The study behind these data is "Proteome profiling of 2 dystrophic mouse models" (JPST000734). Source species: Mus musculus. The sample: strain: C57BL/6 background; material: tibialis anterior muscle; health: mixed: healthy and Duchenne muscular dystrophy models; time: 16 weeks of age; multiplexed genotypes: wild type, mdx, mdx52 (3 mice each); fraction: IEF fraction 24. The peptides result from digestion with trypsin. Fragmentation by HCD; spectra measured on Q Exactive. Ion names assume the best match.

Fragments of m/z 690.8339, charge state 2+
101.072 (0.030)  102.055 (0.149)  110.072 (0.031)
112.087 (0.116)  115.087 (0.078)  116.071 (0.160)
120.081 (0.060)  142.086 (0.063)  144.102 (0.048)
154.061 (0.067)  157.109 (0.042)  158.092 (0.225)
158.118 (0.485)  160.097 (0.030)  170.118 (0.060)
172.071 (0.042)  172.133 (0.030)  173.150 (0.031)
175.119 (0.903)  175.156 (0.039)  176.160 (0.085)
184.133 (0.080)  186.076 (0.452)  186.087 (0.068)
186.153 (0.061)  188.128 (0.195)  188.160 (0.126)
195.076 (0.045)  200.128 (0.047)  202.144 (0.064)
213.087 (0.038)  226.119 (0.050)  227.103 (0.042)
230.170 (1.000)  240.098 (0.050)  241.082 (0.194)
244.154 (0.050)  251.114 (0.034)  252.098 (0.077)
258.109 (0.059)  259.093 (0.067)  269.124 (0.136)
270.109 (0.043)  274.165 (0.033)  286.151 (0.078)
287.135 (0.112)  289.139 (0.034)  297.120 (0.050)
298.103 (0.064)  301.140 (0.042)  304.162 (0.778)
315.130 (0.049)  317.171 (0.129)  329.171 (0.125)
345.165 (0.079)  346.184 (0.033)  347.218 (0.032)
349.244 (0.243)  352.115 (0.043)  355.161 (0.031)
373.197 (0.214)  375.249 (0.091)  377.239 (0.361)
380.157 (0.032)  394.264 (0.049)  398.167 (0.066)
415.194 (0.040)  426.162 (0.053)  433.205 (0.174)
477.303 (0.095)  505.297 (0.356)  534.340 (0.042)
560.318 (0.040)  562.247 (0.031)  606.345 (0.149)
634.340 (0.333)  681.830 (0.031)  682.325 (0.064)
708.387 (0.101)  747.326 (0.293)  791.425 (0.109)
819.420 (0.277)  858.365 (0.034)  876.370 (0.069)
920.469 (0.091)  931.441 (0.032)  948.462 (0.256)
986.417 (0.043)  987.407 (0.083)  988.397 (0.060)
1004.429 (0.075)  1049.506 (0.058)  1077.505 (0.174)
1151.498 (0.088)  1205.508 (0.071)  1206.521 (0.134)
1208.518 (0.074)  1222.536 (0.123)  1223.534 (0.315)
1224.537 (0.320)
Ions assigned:
y1+: 175.119
y2+: 304.162
y3+: 433.205
y4+: 562.247
y6+: 747.326
y7+: 876.370
y8+: 1004.429
b1+: 377.239
b2+: 505.297
b3+: 634.340
b5+: 819.420
b6+: 948.462
b7+: 1077.505
y1-H2O+: 157.109
y1-NH3+: 158.092
y2-H2O+: 286.151
y2-NH3+: 287.135
y3-H2O+: 415.194
y7-H2O+: 858.365
y8-H2O+: 986.417
y8-NH3+: 987.407
b6-NH3+: 931.441
a1+: 349.244
a2+: 477.303
a3+: 606.345
a5+: 791.425
a6+: 920.469
a7+: 1049.506
precursor-H2O++: 681.830
precursor-NH3++: 682.325
internal-GQ: 186.087
internal-QE-H2O: 240.098
internal-EE-H2O: 241.082
internal-QE: 258.109
internal-EE: 259.093
internal-QEG-H2O: 297.120
internal-QEG: 315.130
Q immonium: 101.072
E immonium: 102.055
R-NH3 immonium: 112.087
F immonium: 120.081
intact tag: 230.170
Sequences that fit:
#1 (tmt)-FQEGQEEER [0.99]
Modified residues: a TMT 6/10/11-plex tag on the N-terminus
Calculated monoisotopic mass: 1379.6520 Da
Precursor mass error: +0.9 ppm
Cleavages seen: 7 of 8
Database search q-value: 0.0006
Precursor neutral mass: 1379.653 Da
Residues whose order the peaks leave open: G4-Q5